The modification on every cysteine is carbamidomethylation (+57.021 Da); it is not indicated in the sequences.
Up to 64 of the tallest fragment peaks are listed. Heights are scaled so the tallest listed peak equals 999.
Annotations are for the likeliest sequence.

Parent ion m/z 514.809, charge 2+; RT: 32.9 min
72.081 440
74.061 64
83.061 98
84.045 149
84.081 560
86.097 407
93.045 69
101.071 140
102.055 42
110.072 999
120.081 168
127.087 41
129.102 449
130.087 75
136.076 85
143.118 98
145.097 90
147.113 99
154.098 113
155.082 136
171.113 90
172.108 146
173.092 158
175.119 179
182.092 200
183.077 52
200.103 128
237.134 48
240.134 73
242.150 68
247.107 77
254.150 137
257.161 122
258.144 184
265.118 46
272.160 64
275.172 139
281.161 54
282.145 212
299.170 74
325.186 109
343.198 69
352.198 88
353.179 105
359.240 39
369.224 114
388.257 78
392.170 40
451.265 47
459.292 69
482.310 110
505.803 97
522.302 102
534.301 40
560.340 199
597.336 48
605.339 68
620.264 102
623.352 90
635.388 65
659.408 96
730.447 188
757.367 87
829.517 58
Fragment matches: {"147.11": "y1", "275.17": "y2", "388.26": "y3", "459.29": "y4", "560.34": "y5", "659.41": "y6", "730.45": "y7", "829.52": "y8", "200.10": "b2", "299.17": "b3", "129.10": "y1-H2O", "130.09": "y1-NH3", "257.16": "y2-H2O", "258.14": "y2-NH3", "272.16": "y5-NH3(2+)", "182.09": "b2-H2O", "183.08": "b2-NH3", "281.16": "b3-H2O", "282.15": "b3-NH3", "352.20": "b4-H2O", "353.18": "b4-NH3", "451.27": "b5-H2O", "623.35": "b7-H2O", "101.07": "a1", "172.11": "a2", "505.80": "p-H2O(2+)", "143.12": "int. AV-CO", "171.11": "int. AV", "242.15": "int. IQ", "343.20": "int. AVTA", "72.08": "imm. V", "74.06": "imm. T", "84.05": "imm. Q-NH3", "84.08": "imm. K-NH3", "86.10": "imm. L/I"}
Sequence: QAVAVTAIQK
How sure: very strong
Monoisotopic mass: 1027.6026 Da
Bond coverage: 8 of 9
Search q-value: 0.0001
Source protein: Uncharacterized protein (DPMN_026950, A0A9D4RET4)
Organism: Dreissena polymorpha
Neutral mass: 1027.603 Da
Likely co-fragmented peptide: TAVCDIPPR, 2+, precursor 514.76. Ions: b2 173.09, y1 175.12, y3 369.22, y4 482.31, y5 597.34, y6 757.37

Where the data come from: The material is from Dreissena polymorpha. Digestion: trypsin. Instrument used: Q Exactive HF.